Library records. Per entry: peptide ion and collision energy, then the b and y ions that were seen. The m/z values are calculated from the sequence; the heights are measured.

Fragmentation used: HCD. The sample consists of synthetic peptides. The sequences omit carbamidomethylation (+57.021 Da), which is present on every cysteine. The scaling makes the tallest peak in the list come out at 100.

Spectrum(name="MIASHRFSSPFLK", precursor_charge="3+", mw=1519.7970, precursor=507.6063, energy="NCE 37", mz=[147.113,245.132,260.197,316.169,407.265,422.218,465.734,504.318,509.250,557.777,559.809,591.350,603.325,638.844,678.382,695.385,825.451,981.552,1017.493,1118.611], rel_int=[85,47,59,6,8,5,2,22,34,1,12,5,28,100,6,31,10,4,75,2], ion=["y1","b2","y2","b3","y3","b7²⁺","b8²⁺","y4","b9²⁺","b10²⁺","y9²⁺","y5","y10²⁺","y11²⁺","y6","y12²⁺","y7","y8","b9","y9"])

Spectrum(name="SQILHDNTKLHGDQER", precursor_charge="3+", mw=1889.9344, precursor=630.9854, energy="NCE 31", mz=[175.119,216.098,329.182,371.167,432.220,599.302,604.269,656.816,725.345,741.327,781.887,854.411], rel_int=[29,100,26,17,16,17,34,11,19,31,21,20], ion=["y1","b2","b3","y6²⁺","y3","y10²⁺","y5","y11²⁺","y12²⁺","y6","y13²⁺","y7"])

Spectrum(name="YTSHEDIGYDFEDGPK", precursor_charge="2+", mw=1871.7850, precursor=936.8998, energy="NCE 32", mz=[147.113,244.166,265.118,301.187,416.214,489.209,545.257,591.241,618.252,692.325,733.279,761.328,804.844,807.352,846.363,855.368,903.384,970.415,1027.437,1066.448,1140.521,1181.475,1255.548,1328.543,1384.590,1457.586,1521.649,1572.613,1608.681,1629.634], rel_int=[7,22,5,100,32,17,12,2,22,35,42,49,22,21,25,11,8,14,92,5,36,10,54,1,50,2,5,7,4,2], ion=["y1","y2","b2","y3","y4","b4","y5","b10²⁺","b5","y6","b6","y13²⁺","y14²⁺","y7","b7","y15²⁺","b8","y8","y9","b9","y10","b10","y11","b11","y12","b12","y13","b13","y14","b14"])

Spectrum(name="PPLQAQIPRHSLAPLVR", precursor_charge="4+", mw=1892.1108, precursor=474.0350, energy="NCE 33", mz=[175.119,195.113,242.666,274.187,278.184,308.197,380.221,387.271,409.232,436.255,446.772,446.926,470.605,484.324,501.298,507.293,524.822,555.361,569.828,573.349,599.360,613.344,629.891,635.351,668.445,669.886,693.920,705.404,729.439,748.435,755.477,793.468,850.010,892.536,1001.589], rel_int=[15,2,41,12,2,3,6,27,10,10,1,1,1,100,10,8,1,26,27,35,10,56,5,15,3,18,3,16,9,5,2,13,6,2,1], ion=["y1","b2","y4²⁺","y2","y5²⁺","b3","b10³⁺","y3","b11³⁺","b4","y8²⁺","b12³⁺","b13³⁺","y4","b9²⁺","b5","y9²⁺","y5","b10²⁺","y10²⁺","y16³⁺","b11²⁺","y11²⁺","b6","y6","b12²⁺","y12²⁺","b13²⁺","y13²⁺","b7","y7","y14²⁺","y15²⁺","y8","b9"])

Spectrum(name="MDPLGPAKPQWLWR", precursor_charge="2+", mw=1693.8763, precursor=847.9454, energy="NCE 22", mz=[175.119,344.127,457.212,514.233,591.333,619.843,660.362,682.323,724.912,782.425,810.418,885.473,1013.568,1181.658,1238.679], rel_int=[1,1,1,3,3,6,1,1,100,2,3,10,1,5,4], ion=["y1","b3","b4","b5","y9²⁺","y10²⁺","y4","b7","y12²⁺","y13²⁺","b8","y6","y7","y9","y10"])

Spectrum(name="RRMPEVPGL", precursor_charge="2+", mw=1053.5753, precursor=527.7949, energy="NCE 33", mz=[132.102,189.123,271.155,286.176,313.210,335.676,385.211,433.737,444.250,462.248,611.340,670.345,769.414], rel_int=[7,2,3,100,4,72,25,8,6,10,2,15,19], ion=["y1","y2","b4²⁺","y3","b2","b5²⁺","b6²⁺","b7²⁺","b3","b8²⁺","y6","b5","b6"])

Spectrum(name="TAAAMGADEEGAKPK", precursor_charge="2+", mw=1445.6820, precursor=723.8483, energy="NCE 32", mz=[173.092,244.129,244.166,315.166,566.769,602.287,637.806,673.324,873.431,944.468,1001.490,1132.530,1203.567,1274.604], rel_int=[55,75,35,57,18,30,32,13,18,31,100,63,25,15], ion=["b2","b3","y2","b4","y11²⁺","y12²⁺","y13²⁺","y14²⁺","y8","y9","y10","y11","y12","y13"])

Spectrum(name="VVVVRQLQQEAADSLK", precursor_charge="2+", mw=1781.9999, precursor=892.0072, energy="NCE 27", mz=[147.113,199.144,260.197,298.213,347.229,462.256,525.825,533.293,553.382,590.346,604.330,625.864,661.383,681.441,718.896,733.373,743.405,762.412,792.939,794.525,861.431,922.583,989.490,1050.642,1179.684,1230.632,1250.722,1321.759,1386.734,1436.786,1523.818,1636.902], rel_int=[54,24,29,17,100,35,6,27,10,35,43,29,13,5,15,17,7,16,17,30,17,38,8,24,43,6,25,25,6,90,26,34], ion=["y1","b2","y2","b3","y3","y4","b9²⁺","y5","b5","b10²⁺","y6","b11²⁺","b12²⁺","b6","b13²⁺","y7","y13²⁺","b14²⁺","y14²⁺","b7","y8","b8","y9","b9","b10","y11","b11","b12","y12","b13","b14","b15"])

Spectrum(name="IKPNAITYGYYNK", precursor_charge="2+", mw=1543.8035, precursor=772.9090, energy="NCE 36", mz=[147.113,242.186,261.156,339.239,424.219,524.319,587.282,637.403,644.304,652.320,716.367,807.367,908.415,958.536,1021.499,1092.536,1121.599,1206.579,1303.632], rel_int=[25,20,71,2,58,7,25,2,67,11,11,54,100,3,29,29,3,27,49], ion=["y1","b2","y2","b3","y3","b5","y4","b6","y5","y11²⁺","y12²⁺","y6","y7","b9","y8","y9","b10","y10","y11"])

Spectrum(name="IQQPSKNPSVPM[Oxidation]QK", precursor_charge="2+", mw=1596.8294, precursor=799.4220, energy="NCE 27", mz=[242.150,275.171,370.208,519.260,614.821,618.328,678.851,682.388,742.880,796.431,802.413,916.456,980.516,1044.551,1079.584,1228.635,1323.673,1356.694], rel_int=[38,4,30,100,21,3,15,6,8,16,22,13,3,4,60,66,3,6], ion=["b2","y2","b3","y4","y11²⁺","y5","y12²⁺","b6","y13²⁺","b7","y7","y8","b9","y9","b10","y11","b12","y12"])

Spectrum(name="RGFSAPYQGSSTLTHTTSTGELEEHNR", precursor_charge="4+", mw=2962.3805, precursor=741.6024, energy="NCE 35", mz=[175.119,289.162,308.664,342.657,399.199,426.221,448.230,482.735,519.267,555.263,667.315,684.306,755.848,779.383,783.363,797.390,913.437,936.434,956.953,983.454,1000.469,1028.980,1084.006,1084.502,1171.534,1272.582,1373.629], rel_int=[11,7,20,5,6,14,8,8,100,23,6,20,16,35,5,16,9,5,10,15,7,21,10,27,8,14,15], ion=["y1","y2","b6²⁺","y5²⁺","y6²⁺","y3","b4","b9²⁺","b5","y4","y18³⁺","y5","y13²⁺","b7","y21³⁺","y6","y16²⁺","y26³⁺","y17²⁺","y8","y18²⁺","y19²⁺","b21²⁺","y9","y10","y11","y12"])

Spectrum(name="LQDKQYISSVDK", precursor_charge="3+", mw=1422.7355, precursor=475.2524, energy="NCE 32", mz=[147.113,242.150,262.140,268.140,307.169,324.682,357.177,361.208,388.701,406.213,448.240,485.272,532.275,534.290,535.272,591.804,613.330,639.322,648.356,655.833,776.394,811.420,889.478,939.478,1067.573], rel_int=[27,17,54,1,1,1,7,16,3,1,21,6,1,7,100,9,19,3,26,4,22,19,1,8,1], ion=["y1","b2","y2","y5²⁺","b5²⁺","y6²⁺","b3","y3","b6²⁺","y7²⁺","y4","b4","b9²⁺","y9²⁺","y5","y10²⁺","b5","b11²⁺","y6","y11²⁺","b6","y7","b7","y8","y9"])

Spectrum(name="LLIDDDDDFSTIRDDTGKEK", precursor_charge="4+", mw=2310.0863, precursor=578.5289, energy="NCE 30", mz=[147.113,227.175,276.155,281.663,340.259,388.207,417.218,455.286,461.272,466.240,474.741,531.283,562.320,570.313,581.807,619.610,625.323,657.952,677.346,685.340,695.647,698.857,756.370,800.367,813.884,871.397,915.394,928.911,986.424], rel_int=[12,64,6,3,6,3,6,4,3,8,4,13,12,10,35,2,100,4,3,7,8,43,27,4,17,18,15,35,48], ion=["y1","b2","y2","y5²⁺","b3","y10³⁺","y11³⁺","b4","y4","y12³⁺","y8²⁺","y9²⁺","y5","b5","y10²⁺","y16³⁺","y11²⁺","y17³⁺","y6","b6","y18³⁺","y12²⁺","y13²⁺","b7","y14²⁺","y15²⁺","b8","y16²⁺","y17²⁺"])

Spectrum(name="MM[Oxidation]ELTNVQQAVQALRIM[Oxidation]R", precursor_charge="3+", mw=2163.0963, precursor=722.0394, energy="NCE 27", mz=[175.119,279.083,388.234,408.126,435.238,452.263,501.797,521.210,537.316,601.345,622.258,665.375,714.909,736.300,771.930,822.454,835.369,878.996,903.519,943.517,1017.035,1091.486], rel_int=[2,39,1,31,1,2,1,12,2,7,3,27,15,1,34,82,3,42,2,100,8,1], ion=["y1","b2","y6²⁺","b3","y3","y7²⁺","y8²⁺","b4","y9²⁺","y10²⁺","b5","y11²⁺","y12²⁺","b6","y13²⁺","y14²⁺","b7","y15²⁺","y7","y16²⁺","y17²⁺","b9"])